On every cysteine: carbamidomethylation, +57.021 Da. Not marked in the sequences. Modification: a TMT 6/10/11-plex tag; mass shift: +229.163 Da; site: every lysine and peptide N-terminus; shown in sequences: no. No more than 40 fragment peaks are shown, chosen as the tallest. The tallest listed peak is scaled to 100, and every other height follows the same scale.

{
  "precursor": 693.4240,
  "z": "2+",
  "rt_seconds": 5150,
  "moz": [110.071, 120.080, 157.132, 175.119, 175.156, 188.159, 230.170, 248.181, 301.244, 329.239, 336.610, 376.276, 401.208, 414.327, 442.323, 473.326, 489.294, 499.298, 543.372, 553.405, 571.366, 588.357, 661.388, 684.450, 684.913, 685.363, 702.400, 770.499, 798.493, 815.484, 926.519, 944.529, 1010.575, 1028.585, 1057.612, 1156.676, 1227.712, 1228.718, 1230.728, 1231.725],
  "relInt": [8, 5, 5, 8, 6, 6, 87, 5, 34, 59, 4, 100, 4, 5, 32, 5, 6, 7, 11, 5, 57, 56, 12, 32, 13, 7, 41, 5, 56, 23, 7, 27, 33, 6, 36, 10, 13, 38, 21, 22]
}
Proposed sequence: VIELNPDK
Match probability: 0.99
Mods: only the fixed ones; Monoisotopic mass: 1384.8332 Da; Intensity explained: 78%; Bonds covered: 6 of 7; Protein: FAD/NAD(P)-binding domain-containing protein (CBLIF, A0ABI7X8H4); Position in protein: 195-202; Species: Felis catus
Ions assigned: 376.276: y1+ | 230.170: tag ion | 329.239: b1+ | 571.366: b3+ | 798.493: b5+ | 588.357: y3+ | 702.400: y4+ | 1057.612: y7+ | 301.244: a1+ | 1010.575: b7+ | 684.450: b4+ | 442.323: b2+ | 944.529: y6+ | 815.484: y5+ | 684.913: precursor-NH3++ | 543.372: a3+ | 926.519: y6-H2O+ | 414.327: a2+ | 770.499: a5+

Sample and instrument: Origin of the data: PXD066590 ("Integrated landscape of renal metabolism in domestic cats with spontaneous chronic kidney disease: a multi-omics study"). Organism of origin: Felis catus. Sample conditions: material: kidney cortex. Digestion: trypsin. The measurements were made on Orbitrap Fusion Lumos.